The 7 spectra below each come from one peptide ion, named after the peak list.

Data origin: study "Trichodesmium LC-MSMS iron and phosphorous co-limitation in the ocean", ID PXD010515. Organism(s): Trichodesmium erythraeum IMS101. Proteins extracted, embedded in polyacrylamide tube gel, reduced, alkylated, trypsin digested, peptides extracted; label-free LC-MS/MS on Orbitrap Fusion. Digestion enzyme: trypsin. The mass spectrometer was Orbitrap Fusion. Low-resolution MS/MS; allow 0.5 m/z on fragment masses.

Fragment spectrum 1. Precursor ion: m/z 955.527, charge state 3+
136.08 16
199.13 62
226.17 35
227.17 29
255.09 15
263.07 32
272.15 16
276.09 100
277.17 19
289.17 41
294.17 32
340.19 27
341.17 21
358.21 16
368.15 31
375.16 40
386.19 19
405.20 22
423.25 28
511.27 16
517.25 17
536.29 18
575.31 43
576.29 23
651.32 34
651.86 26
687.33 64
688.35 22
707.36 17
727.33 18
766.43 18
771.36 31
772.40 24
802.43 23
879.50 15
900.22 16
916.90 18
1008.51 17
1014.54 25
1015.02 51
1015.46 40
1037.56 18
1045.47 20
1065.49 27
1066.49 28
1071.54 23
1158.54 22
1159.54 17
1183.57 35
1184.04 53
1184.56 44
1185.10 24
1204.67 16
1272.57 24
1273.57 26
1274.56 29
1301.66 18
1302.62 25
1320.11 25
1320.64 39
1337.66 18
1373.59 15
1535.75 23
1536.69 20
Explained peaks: 276.09: y2-H2O; 199.13: a2; 1184.04: y21^2; 1015.02: y18^2; 651.32: y11^2; 294.17: y2; 423.25: y3; 1320.11: y25^2; 1071.54: y19^2; 405.20: y3-H2O; 1301.66: y11; 536.29: y4; 707.36: b8-NH3; 1204.67: y10; 879.50: b18^2
Interpretation: LIGGGTPQLPTRPGFAPPQTTLQIEFK
Chance of being right: 90%
Close rivals: none
Monoisotopic mass: 2863.5596 Da
Explained intensity: 29%
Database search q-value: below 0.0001

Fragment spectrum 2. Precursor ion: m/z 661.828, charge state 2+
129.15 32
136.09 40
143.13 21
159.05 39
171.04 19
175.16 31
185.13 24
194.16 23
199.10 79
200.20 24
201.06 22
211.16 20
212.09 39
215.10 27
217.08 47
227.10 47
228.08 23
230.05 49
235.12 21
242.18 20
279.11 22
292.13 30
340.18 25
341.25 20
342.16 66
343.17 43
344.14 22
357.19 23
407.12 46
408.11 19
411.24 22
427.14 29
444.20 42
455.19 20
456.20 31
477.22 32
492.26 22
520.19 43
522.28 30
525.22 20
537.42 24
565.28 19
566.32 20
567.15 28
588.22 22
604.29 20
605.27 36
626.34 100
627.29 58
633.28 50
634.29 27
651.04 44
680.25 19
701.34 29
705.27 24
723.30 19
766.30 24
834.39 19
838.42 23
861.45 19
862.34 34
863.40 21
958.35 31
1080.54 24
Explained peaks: 199.10: a2; 342.16: b3; 633.28: b5; 227.10: b2; 136.09: imm. Y; 634.29: b5 13C; 235.12: y2; 861.45: b7
Interpretation: LLDYQIDNLES
Chance of being right: 99%
Close rivals: none
Monoisotopic mass: 1321.6402 Da
Explained intensity: 18%
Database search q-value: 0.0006

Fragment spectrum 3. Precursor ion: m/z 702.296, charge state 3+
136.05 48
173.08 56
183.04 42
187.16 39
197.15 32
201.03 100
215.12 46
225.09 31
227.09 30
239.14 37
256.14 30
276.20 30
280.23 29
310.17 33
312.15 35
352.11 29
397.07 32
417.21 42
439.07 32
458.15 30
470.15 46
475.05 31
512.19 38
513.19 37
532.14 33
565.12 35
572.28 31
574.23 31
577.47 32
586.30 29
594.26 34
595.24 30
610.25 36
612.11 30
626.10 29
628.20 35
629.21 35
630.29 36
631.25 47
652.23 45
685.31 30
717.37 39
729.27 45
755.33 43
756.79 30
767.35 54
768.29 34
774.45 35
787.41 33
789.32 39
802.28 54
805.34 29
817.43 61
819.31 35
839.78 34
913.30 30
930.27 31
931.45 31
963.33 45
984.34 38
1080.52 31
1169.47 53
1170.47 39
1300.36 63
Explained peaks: 201.03: b2; 1300.36: y9; 173.08: a2; 802.28: y12^2; 767.35: y5; 1169.47: y8; 136.05: imm. Y; 470.15: y3; 729.27: y11^2 or b13-H2O^2; 1170.47: y8 13C; 630.29: y4; 768.29: y5 13C; 310.17: y2; 805.34: b8
Interpretation: AELGMFGVMWSEHC(cam)C(cam)YK
Chance of being right: 99%
Close rivals: none
Monoisotopic mass: 2103.8675 Da
Explained intensity: 28%
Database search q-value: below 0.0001

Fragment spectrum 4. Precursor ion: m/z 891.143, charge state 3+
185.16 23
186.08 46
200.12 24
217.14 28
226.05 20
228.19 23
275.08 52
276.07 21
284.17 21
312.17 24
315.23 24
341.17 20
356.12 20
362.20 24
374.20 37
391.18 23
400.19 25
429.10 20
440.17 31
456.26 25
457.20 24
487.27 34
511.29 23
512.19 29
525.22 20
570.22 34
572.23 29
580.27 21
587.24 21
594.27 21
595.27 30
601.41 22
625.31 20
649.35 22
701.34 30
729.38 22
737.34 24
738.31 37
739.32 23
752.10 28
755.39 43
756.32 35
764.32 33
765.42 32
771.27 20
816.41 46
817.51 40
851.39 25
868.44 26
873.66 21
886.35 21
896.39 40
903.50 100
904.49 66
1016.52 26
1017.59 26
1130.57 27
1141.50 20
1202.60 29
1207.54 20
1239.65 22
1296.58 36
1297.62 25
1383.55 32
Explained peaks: 903.50: y9; 904.49: y9 13C; 275.08: y3; 816.41: y8; 186.08: b2; 755.39: b8; 738.31: b8-NH3; 374.20: y4; 487.27: y5; 440.17: b5-NH3; 701.34: y7; 1130.57: y11; 868.44: b9; 1016.52: y10; 400.19: b4; 851.39: b9-NH3; 737.34: b8-H2O; 200.12: y2-H2O; 739.32: b8-NH3 13C; 511.29: b6-NH3; 601.41: y12^2; 625.31: b7-NH3; 356.12: y4-H2O; 1141.50: b12; 771.27: b16^2
Interpretation: ANLTGANLIGTDLSEANLSDTLLVGAK
Chance of being right: 99%
Close rivals: none
Monoisotopic mass: 2670.4076 Da
Explained intensity: 46%
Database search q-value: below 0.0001

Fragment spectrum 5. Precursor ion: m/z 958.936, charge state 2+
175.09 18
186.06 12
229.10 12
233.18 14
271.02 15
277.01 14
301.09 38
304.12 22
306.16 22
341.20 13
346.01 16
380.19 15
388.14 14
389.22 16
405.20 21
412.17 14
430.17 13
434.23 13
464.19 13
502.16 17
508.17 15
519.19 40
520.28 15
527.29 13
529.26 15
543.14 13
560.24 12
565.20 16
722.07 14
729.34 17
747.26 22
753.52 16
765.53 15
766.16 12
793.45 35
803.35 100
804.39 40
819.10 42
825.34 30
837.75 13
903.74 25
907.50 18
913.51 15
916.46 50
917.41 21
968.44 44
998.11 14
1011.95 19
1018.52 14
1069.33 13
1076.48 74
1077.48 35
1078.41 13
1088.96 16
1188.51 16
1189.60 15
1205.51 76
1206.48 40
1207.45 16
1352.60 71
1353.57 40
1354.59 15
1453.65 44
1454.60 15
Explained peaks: 803.35: y7; 1205.51: y10; 1076.48: y9; 1352.60: y11; 916.46: y8; 1453.65: y12; 1353.57: y11 13C; 1206.48: y10 13C; 804.39: y7 13C; 519.19: y4; 301.09: b4; 1077.48: y9 13C; 306.16: y2; 405.20: y3; 917.41: y8 13C; 175.09: y1; 502.16: y4-NH3; 729.34: y6-NH3; 1188.51: y10-NH3; 565.20: b6; 1189.60: y10-NH3 13C; 1454.60: y12 13C; 520.28: y4 13C; 388.14: y3-NH3; 464.19: b5; 186.06: b3
Interpretation: GGADYTFEC(cam)IGNINVMR
Chance of being right: 99%
Close rivals: none
Monoisotopic mass: 1915.8557 Da
Explained intensity: 57%
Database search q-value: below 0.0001

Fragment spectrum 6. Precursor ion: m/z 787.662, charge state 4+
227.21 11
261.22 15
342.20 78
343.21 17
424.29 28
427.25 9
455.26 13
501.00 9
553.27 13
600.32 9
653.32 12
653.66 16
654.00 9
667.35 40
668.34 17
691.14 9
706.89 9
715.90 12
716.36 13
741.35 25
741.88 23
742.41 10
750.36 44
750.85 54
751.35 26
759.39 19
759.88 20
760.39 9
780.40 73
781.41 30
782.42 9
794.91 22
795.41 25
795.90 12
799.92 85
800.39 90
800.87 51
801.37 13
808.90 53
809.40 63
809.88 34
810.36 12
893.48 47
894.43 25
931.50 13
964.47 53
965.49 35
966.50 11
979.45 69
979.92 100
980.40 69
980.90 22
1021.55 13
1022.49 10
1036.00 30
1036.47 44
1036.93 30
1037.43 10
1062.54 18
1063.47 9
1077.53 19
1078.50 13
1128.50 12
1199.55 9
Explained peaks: 979.92: b18^2; 799.92: b15-H2O^2; 780.40: y7; 809.40: b15^2; 964.47: y9; 893.48: y8; 750.36: b14-H2O^2; 1036.47: b19^2; 667.35: y6; 965.49: y9 13C; 781.41: y7 13C; 424.29: y4; 894.43: y8 13C; 759.88: b14^2; 1077.53: y10; 1062.54: b9; 668.34: y6 13C; 261.22: y3; 553.27: y5; 1078.50: y10 13C; 931.50: b8; 653.32: y12^2 or b18^3; 715.90: b13^2; 600.32: b10^2; 1063.47: b9 13C; 1199.55: b10
Interpretation: RLPNTHLVMHGSSSVPEDLLAIINEYGGK
Chance of being right: 99%
Close rivals: none
Monoisotopic mass: 3146.6183 Da
Explained intensity: 47%
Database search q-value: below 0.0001

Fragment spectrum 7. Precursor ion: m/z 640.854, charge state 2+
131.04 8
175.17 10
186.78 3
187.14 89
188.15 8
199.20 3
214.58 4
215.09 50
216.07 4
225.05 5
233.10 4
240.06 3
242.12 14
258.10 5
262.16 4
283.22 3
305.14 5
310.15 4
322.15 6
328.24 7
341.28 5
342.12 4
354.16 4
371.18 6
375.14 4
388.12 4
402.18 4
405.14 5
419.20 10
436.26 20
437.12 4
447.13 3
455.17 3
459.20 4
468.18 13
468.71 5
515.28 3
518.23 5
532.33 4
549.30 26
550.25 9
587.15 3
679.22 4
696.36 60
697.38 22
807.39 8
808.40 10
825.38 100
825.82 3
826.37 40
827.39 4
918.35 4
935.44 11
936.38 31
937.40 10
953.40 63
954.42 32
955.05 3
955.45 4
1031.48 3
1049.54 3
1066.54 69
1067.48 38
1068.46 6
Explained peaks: 825.38: y6; 187.14: a2; 1066.54: y8; 953.40: y7; 696.36: y5; 215.09: b2; 1067.48: y8 13C; 954.42: y7 13C; 549.30: y4; 697.38: y5 13C; 436.26: y3; 468.18: y7-H2O^2; 935.44: y7-H2O; 419.20: y3-NH3; 175.17: y1; 808.40: y6-NH3; 550.25: y4 13C; 807.39: y6-H2O; 328.24: b3; 322.15: y2; 305.14: y2-NH3; 437.12: y3 13C; 532.33: y4-NH3; 310.15: b3-H2O; 1049.54: y8-NH3
Interpretation: TLLQEFLNFR
Chance of being right: 99%
Close rivals: none
Monoisotopic mass: 1279.6925 Da
Explained intensity: 74%
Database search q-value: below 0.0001